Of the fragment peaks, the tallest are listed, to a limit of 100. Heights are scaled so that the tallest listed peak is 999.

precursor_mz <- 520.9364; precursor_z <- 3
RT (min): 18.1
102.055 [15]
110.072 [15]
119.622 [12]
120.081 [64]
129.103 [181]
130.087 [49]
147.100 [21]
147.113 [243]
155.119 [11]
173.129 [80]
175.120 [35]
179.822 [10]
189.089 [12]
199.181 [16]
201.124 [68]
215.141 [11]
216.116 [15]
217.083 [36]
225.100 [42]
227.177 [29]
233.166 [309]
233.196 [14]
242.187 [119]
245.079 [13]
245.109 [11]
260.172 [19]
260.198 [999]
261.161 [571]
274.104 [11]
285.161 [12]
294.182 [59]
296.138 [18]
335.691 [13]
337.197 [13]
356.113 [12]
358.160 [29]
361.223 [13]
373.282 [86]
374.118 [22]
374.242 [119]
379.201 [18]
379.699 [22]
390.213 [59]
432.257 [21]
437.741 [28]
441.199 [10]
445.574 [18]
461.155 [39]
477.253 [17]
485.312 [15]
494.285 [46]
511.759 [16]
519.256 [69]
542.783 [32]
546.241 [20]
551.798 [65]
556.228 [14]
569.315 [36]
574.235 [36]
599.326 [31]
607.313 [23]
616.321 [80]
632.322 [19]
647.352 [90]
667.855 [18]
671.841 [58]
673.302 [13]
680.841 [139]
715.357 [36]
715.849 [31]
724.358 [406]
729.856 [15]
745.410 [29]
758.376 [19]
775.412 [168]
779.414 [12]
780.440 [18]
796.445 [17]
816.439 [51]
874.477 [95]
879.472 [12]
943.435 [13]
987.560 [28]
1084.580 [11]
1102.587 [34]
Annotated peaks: 102.055 -> E immonium | 173.129 -> a2 | 175.120 -> y1 | 201.124 -> b2 | 356.113 -> EED-18 internal | 358.160 -> EDL internal | 374.118 -> EED internal | 379.201 -> y6-18^2 | 379.699 -> y6-17^2 | 390.213 -> y3 | 437.741 -> y7^2 | 441.199 -> b4-18 | 461.155 -> SEED internal | 494.285 -> y8^2 | 519.256 -> y4 | 546.241 -> a5 | 551.798 -> y9^2 | 556.228 -> b5-18 | 574.235 -> b5 | 607.313 -> y10-18^2 | 616.321 -> y10^2 | 647.352 -> y5 | 671.841 -> y11-18^2 | 680.841 -> y11^2 | 715.357 -> y12-18^2 | 715.849 -> y12-17^2 | 724.358 -> y12^2 | 758.376 -> y6-17 | 775.412 -> y6 | 874.477 -> y7 | 987.560 -> y8 | 1084.580 -> y9-18 | 1102.587 -> y9
Match: LSEEDLVQKESQR [0.99]
Chemical formula: C64H109N19O26
Monoisotopic mass: 1559.7791 Da
Mass error: +5.3 ppm
Intensity explained: 35%
Protein: Hydrogenase expression/formation protein, putative (DVU_1919, Q72AS2)
Position in protein: 76-88
Measured neutral mass: 1559.787 Da

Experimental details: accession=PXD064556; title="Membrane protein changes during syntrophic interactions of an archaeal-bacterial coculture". Species in the dataset: Nitratidesulfovibrio vulgaris str. Hildenborough and Methanococcus maripaludis S2. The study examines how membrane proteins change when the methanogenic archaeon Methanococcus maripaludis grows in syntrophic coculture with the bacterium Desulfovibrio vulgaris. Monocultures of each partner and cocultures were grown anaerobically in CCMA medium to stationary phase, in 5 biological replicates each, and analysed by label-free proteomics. Recorded for this sample: material: whole cells; medium: CCMA medium, anaerobic, 37 °C; time: stationary phase. The digest was prepared with trypsin. MS instrument: Orbitrap Exploris 480 | fragmentation: HCD.